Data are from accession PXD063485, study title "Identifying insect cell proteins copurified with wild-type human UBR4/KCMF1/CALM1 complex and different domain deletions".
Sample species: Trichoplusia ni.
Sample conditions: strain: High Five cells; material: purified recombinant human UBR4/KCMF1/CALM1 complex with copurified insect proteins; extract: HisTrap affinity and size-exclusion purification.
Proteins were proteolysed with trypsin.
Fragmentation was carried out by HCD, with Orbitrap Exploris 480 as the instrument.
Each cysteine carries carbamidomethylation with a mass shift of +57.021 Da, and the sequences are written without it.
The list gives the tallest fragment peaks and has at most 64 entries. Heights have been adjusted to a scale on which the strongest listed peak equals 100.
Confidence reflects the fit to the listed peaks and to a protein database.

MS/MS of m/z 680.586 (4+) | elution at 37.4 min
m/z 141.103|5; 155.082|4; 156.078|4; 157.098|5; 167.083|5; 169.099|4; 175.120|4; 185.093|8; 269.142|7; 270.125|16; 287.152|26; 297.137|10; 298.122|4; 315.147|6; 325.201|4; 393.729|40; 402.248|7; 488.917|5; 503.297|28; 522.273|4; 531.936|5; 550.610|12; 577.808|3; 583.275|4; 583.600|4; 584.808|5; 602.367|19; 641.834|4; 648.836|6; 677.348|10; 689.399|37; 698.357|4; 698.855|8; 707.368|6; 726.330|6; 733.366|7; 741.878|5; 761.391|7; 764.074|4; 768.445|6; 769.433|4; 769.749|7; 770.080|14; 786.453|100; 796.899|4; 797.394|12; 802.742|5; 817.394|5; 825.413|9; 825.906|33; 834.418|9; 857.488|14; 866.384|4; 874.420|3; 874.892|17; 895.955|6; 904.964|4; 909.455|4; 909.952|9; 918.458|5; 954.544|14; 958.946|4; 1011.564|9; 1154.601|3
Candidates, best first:
  QWPARPGLQHQNS(+79.97)QGPAPSVTLNR [90%]
Formula: C114H180N39O37P | Matched intensity: 65% | Cleavages seen: 11 of 23 | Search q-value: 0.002 | Protein match: Cleavage and polyadenylation specificity factor subunit 5 (LOC113508922, A0A7E5X3X5) | Stretches of unproven order: Q1-W2, P3-N12, S13-Q14, L22-N23
What each peak is:
- int. PA-CO, 141.103
- int. PG, 155.082
- int. PS-CO, 157.098
- int. PS-H2O, 167.083
- int. PA, 169.099
- y1, 175.120
- int. PS, 185.093
- a2, 287.152
- b2-H2O, 297.137
- b2-NH3, 298.122
- b2, 315.147
- int. PAR, 325.201
- y7^2+, 393.729
- y3, 402.248
- y4, 503.297
- y5, 602.367
- b11-NH3^2+, 641.834
- y6, 689.399
- b12-H2O^2+, 698.357
- b12-NH3^2+, 698.855
- b12^2+, 707.368
- b13-H3PO4^2+, 741.878
- y7-H2O, 768.445
- y7-NH3, 769.433
- y7, 786.453
- b15-H3PO4^2+, 834.418
- y8, 857.488
- b15-NH3^2+, 874.892
- b17-H3PO4^2+, 918.458
- y9, 954.544
- b17-NH3^2+, 958.946
- y10, 1011.564
- b10-NH3, 1154.601